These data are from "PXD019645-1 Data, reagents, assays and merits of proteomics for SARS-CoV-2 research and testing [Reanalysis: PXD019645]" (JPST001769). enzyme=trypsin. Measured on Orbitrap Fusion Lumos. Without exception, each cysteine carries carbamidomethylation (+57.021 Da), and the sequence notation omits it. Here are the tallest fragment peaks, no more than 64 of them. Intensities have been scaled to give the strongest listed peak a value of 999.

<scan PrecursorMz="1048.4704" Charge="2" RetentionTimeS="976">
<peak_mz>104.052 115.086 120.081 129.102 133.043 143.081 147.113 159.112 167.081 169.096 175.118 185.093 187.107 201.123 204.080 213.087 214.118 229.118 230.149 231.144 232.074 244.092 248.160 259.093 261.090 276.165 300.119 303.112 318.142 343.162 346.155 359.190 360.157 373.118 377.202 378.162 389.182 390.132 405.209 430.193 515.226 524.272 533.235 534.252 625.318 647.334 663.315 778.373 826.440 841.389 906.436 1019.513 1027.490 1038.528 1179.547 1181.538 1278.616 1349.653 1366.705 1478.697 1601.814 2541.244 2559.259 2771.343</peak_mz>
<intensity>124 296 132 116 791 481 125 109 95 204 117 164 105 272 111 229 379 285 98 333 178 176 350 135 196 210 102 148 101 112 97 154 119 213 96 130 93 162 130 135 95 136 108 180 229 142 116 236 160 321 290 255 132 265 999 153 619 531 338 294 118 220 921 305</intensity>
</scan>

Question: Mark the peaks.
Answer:
m/z 175.118: y1
m/z 276.165: y2
m/z 405.209: y3
m/z 534.252: y4
m/z 647.334: y5
m/z 778.373: y6
m/z 906.436: y7
m/z 1019.513: y8
m/z 1179.547: y9
m/z 1278.616: y10
m/z 1349.653: y11
m/z 1478.697: y12
m/z 229.118: b2
m/z 360.157: b3
m/z 201.123: a2
m/z 390.132: int(MEE)
m/z 104.052: imm. M
m/z 133.043: imm. C(cam)

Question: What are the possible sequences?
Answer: DLMEEEAVCLQMLEETR
Estimated probability: 99%

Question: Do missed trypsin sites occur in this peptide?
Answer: There are none.